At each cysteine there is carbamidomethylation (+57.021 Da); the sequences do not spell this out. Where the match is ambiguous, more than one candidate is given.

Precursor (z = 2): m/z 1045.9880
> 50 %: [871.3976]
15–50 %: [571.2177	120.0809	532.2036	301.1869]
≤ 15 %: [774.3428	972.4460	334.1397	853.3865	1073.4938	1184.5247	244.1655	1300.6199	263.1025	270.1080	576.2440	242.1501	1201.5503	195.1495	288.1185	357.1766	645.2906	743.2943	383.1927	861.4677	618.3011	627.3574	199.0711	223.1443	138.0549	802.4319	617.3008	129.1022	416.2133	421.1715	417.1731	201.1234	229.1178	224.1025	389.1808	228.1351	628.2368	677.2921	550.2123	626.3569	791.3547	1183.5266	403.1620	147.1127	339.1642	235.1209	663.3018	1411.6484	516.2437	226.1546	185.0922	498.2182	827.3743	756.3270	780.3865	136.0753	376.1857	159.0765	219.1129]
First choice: ESAFDLQVQTTPPTCDGPK
ID confidence: 0.99
Close rivals: n/a
Monoisotopic mass: 2089.9626 Da
Share of listed intensity explained: 81%
Backbone bonds with an ion: 15 of 18
Precursor neutral mass: 2089.961 Da
Peak labels:
120.0809,imm F
129.1022,y1-H2O
147.1127,y1
159.0765,internal SA
199.0711,b2-H2O
201.1234,internal DL-CO
219.1129,internal AF
226.1546,y2-H2O
228.1351,internal QV
229.1178,internal DL
242.1501,internal LQ
244.1655,y2
263.1025,internal FD
270.1080,b3-H2O
288.1185,b3
301.1869,y3
334.1397,internal AFD
357.1766,internal DLQ
376.1857,internal FDL
416.2133,y4
417.1731,b4-H2O
421.1715,internal SAFD
532.2036,b5-H2O
550.2123,b5
571.2177,internal PPTCD
576.2440,y5
628.2368,internal PPTCDG
645.2906,b6-H2O
663.3018,b6
677.2921,y6
756.3270,y7-H2O
774.3428,y7
791.3547,b7
853.3865,y8-H2O
871.3976,y8
972.4460,y9
1073.4938,y10
1184.5247,y11-NH3
1201.5503,y11
1300.6199,y12
1411.6484,y13-NH3

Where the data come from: Cleaved with trypsin. Instrument: Q Exactive.